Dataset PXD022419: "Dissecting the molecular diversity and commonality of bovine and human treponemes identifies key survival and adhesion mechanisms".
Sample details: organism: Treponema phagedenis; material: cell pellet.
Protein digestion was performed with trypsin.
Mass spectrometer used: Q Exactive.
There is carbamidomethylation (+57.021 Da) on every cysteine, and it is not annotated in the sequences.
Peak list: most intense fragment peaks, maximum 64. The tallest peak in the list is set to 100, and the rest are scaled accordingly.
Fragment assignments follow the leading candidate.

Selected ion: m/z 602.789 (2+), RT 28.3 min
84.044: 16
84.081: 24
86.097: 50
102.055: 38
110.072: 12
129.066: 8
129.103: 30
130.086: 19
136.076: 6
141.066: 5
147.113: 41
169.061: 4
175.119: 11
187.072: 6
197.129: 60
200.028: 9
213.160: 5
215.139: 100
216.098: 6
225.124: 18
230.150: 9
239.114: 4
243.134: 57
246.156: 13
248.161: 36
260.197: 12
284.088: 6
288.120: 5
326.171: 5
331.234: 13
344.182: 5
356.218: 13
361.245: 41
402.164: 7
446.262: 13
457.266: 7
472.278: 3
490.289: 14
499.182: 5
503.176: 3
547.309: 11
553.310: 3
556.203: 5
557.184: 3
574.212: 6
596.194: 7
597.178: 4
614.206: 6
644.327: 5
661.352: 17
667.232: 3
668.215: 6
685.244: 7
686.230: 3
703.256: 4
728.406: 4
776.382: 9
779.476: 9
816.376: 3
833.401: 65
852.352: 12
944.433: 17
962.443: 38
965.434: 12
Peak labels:
- imm E-H2O, 84.044
- imm K-NH3, 84.081
- imm L/I, 86.097
- a1, 102.055
- y1-H2O, 129.103
- y1-NH3, 130.086
- y1, 147.113
- internal EG-H2O, 169.061
- internal EG, 187.072
- a2, 215.139
- internal NT, 216.098
- b2-H2O, 225.124
- b2, 243.134
- y2, 260.197
- internal TDA, 288.120
- y3, 331.234
- a3, 344.182
- internal NTDA, 402.164
- y4, 446.262
- y5, 547.309
- y6-NH3, 644.327
- y6, 661.352
- y7, 776.382
- y8-NH3, 816.376
- y8, 833.401
- y9-H2O, 944.433
- y9, 962.443
Best match: ELEGDNTDAIK, almost certain
Modified residues: none; Formula: C49H81N13O22; Explained intensity: 63%; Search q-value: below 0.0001; Source protein: Chaperone protein DnaK (dnaK, A0A0B7GVT9); Order not shown by the fragments: E1-L2